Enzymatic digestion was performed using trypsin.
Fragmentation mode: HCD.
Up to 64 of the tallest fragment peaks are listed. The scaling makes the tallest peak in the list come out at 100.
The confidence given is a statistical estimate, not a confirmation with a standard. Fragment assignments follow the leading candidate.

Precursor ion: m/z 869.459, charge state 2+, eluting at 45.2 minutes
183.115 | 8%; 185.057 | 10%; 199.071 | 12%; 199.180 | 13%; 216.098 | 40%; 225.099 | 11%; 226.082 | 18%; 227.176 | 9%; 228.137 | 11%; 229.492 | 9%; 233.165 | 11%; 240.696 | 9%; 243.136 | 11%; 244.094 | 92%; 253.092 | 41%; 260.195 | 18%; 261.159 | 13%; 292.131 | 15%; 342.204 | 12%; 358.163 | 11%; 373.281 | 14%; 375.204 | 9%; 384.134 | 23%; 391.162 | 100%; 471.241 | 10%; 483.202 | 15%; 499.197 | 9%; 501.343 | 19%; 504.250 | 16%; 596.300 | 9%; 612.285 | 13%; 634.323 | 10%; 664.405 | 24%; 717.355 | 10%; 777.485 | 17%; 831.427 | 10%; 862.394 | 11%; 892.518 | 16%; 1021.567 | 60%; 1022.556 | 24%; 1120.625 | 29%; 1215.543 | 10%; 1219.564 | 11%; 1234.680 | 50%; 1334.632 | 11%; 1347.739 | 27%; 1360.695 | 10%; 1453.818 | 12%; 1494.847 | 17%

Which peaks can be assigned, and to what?
mz,ion
199.180,internal LI-CO
216.098,a2
226.082,b2-H2O
227.176,internal LI
228.137,internal LN
233.165,internal FL-CO
244.094,b2
260.195,y2
261.159,internal FL
292.131,internal YQ
358.163,internal EDI
373.281,y3
375.204,internal FLN
391.162,b3
501.343,y4
504.250,b4
664.405,y5
717.355,b6
777.485,y6
892.518,y7
1021.567,y8
1120.625,y9
1219.564,b10-H2O
1234.680,y10
1347.739,y11
1494.847,y12

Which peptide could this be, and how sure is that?
NEFLNVEDIYQLIK (prob. 0.99)

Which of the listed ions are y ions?
y2, y3, y4, y5, y6, y7, y8, y9, y10, y11 and y12.